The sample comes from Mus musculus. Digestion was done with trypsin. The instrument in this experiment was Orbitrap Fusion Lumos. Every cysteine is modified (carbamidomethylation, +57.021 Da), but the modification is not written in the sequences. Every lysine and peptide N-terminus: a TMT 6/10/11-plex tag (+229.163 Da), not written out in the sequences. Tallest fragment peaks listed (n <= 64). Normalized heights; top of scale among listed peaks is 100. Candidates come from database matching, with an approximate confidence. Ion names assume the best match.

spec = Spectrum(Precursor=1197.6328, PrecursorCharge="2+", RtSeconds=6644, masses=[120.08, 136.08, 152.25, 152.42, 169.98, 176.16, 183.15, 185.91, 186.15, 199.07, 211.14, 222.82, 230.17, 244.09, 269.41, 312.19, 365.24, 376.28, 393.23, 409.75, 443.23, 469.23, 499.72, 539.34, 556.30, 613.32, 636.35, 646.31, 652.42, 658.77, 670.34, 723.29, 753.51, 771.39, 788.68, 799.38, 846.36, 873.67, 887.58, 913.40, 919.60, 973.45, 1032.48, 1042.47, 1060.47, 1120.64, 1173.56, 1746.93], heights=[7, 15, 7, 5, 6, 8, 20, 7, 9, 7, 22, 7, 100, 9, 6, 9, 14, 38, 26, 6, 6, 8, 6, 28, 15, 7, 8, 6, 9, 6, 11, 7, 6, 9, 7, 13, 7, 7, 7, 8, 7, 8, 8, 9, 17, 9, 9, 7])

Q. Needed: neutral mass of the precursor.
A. 2393.251 Da, from (m/z − 1.00728) × 2.

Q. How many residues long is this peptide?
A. The peptide is 17 residues long.

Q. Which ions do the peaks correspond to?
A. immonium Y = 136.08, whole tag = 230.17, internal-GGE = 244.09, internal-ITP = 312.19, a1 = 365.24, y1 = 376.28, b1 = 393.23, internal-PLEE = 469.23, y2 = 539.34, b2 = 556.30, b3 = 613.32, y3 = 652.42, b4 = 670.34, a5 = 771.39, b5 = 799.38, b7 = 973.45, a8 = 1032.48, b8-H2O = 1042.47, b8 = 1060.47, y7 = 1120.64, b9 = 1173.56

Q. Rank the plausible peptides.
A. YYGGESSSITPLEELYK
Reliability: 0.99
Next best: none found

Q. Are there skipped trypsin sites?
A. It has none.

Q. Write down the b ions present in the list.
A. b1, b2, b3, b4, b5, b7, b8 and b9.